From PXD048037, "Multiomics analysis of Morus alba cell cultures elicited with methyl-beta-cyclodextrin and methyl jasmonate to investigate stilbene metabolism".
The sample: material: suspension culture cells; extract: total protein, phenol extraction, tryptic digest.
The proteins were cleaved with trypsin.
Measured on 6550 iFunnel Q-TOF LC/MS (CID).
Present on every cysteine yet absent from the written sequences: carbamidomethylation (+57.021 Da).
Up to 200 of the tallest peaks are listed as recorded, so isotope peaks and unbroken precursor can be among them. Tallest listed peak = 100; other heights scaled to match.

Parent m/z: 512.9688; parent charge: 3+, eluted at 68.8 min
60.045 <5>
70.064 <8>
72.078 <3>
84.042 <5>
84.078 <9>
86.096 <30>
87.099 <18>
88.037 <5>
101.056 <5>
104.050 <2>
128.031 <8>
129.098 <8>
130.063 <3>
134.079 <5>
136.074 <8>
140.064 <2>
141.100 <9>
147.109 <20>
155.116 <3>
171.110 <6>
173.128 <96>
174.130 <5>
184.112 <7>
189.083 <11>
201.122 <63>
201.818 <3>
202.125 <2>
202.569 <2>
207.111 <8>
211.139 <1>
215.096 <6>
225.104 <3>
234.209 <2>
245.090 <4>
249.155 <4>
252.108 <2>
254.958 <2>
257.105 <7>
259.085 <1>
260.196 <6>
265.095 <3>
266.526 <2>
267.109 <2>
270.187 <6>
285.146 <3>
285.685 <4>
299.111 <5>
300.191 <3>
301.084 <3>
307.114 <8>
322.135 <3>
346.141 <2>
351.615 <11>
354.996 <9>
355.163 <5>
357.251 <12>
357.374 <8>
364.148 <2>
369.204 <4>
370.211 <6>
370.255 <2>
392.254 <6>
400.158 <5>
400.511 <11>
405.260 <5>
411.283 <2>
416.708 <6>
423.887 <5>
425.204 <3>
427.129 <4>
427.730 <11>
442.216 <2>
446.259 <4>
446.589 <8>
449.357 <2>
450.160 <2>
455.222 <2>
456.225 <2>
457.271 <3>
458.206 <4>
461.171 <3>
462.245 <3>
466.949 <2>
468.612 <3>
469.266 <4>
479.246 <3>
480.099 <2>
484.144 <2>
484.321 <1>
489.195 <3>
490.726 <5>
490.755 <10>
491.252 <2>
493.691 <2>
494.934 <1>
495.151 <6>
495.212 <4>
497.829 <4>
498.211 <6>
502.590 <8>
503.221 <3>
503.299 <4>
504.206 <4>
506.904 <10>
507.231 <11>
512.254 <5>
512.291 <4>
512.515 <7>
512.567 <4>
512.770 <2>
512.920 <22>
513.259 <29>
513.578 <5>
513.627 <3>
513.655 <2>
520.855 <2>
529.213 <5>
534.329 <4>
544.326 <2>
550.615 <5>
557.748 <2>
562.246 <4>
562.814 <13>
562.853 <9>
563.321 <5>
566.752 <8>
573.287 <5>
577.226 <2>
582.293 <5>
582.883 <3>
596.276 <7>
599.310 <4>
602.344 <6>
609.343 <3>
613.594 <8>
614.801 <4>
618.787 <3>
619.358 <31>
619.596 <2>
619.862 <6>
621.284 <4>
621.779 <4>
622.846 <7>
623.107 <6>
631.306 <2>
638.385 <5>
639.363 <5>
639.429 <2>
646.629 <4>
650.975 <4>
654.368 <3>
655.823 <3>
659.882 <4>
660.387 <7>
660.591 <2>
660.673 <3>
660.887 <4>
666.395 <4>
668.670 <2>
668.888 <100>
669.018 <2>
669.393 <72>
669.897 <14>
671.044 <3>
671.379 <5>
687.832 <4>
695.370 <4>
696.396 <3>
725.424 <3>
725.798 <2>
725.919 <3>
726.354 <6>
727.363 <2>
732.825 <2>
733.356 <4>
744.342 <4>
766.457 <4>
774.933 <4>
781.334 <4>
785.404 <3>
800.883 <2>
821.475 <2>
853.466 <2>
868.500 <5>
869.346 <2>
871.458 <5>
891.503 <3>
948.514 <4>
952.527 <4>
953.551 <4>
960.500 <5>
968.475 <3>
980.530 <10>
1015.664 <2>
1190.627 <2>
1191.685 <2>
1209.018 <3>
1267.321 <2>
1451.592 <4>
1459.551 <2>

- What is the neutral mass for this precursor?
  1535.885 Da. Working: subtract the proton mass 1.00728 from the m/z, then multiply by 3.

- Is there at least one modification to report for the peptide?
  The answer is no.

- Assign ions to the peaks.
  260.196 y2 | 357.251 y3 | 671.379 y5 | 871.458 y7 | 562.814 y9 2+ | 619.358 y10 2+ | 668.888 y11 2+ | 446.259 y11 3+ | 725.424 y12 2+ | 201.122 b2 | 300.191 b3 | 639.363 b11 2+ | 654.368 y5-NH3 | 853.466 y7-H2O | 427.730 y7-NH3 2+ | 659.882 y11-H2O 2+ | 660.387 y11-NH3 2+ | 60.045 a1 | 173.128 a2 | 70.064 Imm-P | 72.078 Imm-V | 86.096 Imm-L/I | 174.130 a2 isotope | 202.125 b2 isotope | 563.321 y9 2+ isotope | 619.862 y10 2+ isotope | 660.887 y11-NH3 2+ isotope | 669.393 y11 2+ isotope | 669.897 y11 2+ 2nd isotope | 725.919 y12 2+ isotope

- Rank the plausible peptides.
  1) SLVIRPAEQWPLK 99%